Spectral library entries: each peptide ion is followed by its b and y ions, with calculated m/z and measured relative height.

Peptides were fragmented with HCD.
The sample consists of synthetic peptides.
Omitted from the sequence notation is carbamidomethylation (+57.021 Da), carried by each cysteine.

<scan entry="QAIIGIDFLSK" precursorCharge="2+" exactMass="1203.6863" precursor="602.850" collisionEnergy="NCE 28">
<mz>147.113 200.103 234.145 313.187 347.229 426.271 446.761 494.297 609.324 722.408 779.430 892.514 1076.635</mz>
<intensity>9 28 11 38 4 8 10 10 19 11 100 49 3</intensity>
<label>"y1" "b2" "y2" "b3" "y3" "b4" "y8++" "y4" "y5" "y6" "y7" "y8" "y10"</label>
</scan>

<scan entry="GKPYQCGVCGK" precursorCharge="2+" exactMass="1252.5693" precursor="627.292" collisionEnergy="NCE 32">
<mz>147.113 186.124 204.134 283.176 340.646 364.165 396.179 404.676 446.240 463.233 486.207 520.255 525.728 534.734 574.298 598.781 680.285 734.329 808.344 890.419 971.407 1050.450 1068.460 1107.471</mz>
<intensity>2 24 8 2 1 15 1 1 1 2 2 8 1 100 1 3 19 1 17 2 17 2 52 1</intensity>
<label>"y1" "b2" "y2" "b3" "y6++" "y3" "b7++" "y7++" "b4" "y4" "y8++" "y5" "b9++" "y9++" "b5" "y10++" "y6" "b6" "y7" "b8" "y8" "b9" "y9" "b10"</label>
</scan>

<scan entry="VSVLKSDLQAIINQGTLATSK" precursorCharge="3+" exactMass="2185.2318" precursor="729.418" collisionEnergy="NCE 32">
<mz>147.113 187.108 234.145 286.176 335.193 365.211 399.260 403.224 406.230 421.753 460.246 485.782 516.788 519.314 521.301 527.355 577.843 614.387 620.361 677.383 755.435 805.441 842.498 919.484 970.557 1032.568 1041.594 1145.652 1154.678 1216.690 1267.762</mz>
<intensity>8 28 21 15 32 1 12 3 33 4 2 52 4 18 40 7 4 4 11 74 4 26 27 100 19 69 79 11 23 6 5</intensity>
<label>"y1" "b2" "y2" "b3" "y3" "b7++" "b4" "y8++" "y4" "b8++" "y9++" "b9++" "y10++" "y5" "b10++" "b5" "b11++" "b6" "y6" "y7" "b14++" "y8" "b8" "y9" "b9" "y10" "b10" "y11" "b11" "y12" "b12"</label>
</scan>

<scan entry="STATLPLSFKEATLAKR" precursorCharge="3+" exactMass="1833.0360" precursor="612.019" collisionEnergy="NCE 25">
<mz>175.119 189.087 260.124 294.695 303.214 330.214 361.172 374.251 394.735 458.782 474.256 487.335 532.317 575.833 588.319 588.383 632.375 659.420 680.901 684.393 737.443 787.967 788.462 823.485 874.009 916.557 1063.626 1150.658 1175.631 1263.742 1360.795</mz>
<intensity>3 25 3 1 1 1 8 1 1 1 4 1 1 3 1 2 2 2 100 1 23 40 41 74 1 1 1 1 1 1 1</intensity>
<label>"y1" "b2" "b3" "y5++" "y2" "y6++" "b4" "y3" "y7++" "y8++" "b5" "y4" "y9++" "y10++" "b11++" "y5" "y11++" "y6" "y12++" "b7" "y13++" "y14++" "y7" "y15++" "y16++" "y8" "y9" "y10" "b11" "y11" "y12"</label>
</scan>

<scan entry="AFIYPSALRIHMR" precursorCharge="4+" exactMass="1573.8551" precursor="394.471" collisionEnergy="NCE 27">
<mz>175.119 219.113 306.159 332.197 360.875 413.247 415.229 448.766 492.282 540.808 556.302 622.340 678.882</mz>
<intensity>6 10 1 2 22 3 3 10 27 100 2 24 2</intensity>
<label>"y1" "b2" "y2" "b3" "y9+++" "y6++" "y10+++" "y7++" "y8++" "y9++" "y4" "y10++" "y11++"</label>
</scan>